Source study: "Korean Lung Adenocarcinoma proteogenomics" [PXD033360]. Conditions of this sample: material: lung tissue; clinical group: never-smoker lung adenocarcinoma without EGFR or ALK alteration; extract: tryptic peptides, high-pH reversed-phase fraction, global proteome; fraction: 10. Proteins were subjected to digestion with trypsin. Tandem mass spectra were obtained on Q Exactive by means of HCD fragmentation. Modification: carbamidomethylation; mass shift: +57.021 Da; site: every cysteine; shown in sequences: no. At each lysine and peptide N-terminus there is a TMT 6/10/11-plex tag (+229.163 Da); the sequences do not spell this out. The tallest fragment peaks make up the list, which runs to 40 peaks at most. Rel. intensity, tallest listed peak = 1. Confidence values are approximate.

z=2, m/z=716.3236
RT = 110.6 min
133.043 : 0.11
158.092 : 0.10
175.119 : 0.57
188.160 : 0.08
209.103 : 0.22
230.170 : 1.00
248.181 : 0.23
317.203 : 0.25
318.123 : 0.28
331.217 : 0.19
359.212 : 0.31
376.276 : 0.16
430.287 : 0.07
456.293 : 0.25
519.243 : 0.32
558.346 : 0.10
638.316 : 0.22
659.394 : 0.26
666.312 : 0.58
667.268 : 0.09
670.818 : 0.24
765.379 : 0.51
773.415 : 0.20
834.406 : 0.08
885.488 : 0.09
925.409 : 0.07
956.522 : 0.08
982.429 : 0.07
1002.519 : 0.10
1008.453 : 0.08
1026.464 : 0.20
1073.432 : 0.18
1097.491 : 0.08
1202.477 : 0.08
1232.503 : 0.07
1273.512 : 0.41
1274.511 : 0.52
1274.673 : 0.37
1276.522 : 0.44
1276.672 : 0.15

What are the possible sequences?
ECFVCTACR
ID confidence: confident

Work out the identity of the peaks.
mz,ion
175.12,y1
667.27,y5
1073.43,y8
359.21,b1
519.24,b2
666.31,b3
765.38,b4
925.41,b5
1026.46,b6
1097.49,b7
158.09,y1-NH3
318.12,y2-NH3
1008.45,b6-H2O
331.22,a1
638.32,a3
133.04,imm(C(cam))
230.17,cleaved tag

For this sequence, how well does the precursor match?
Referenced to the computed m/z of 716.3227, the error is +1.3 ppm.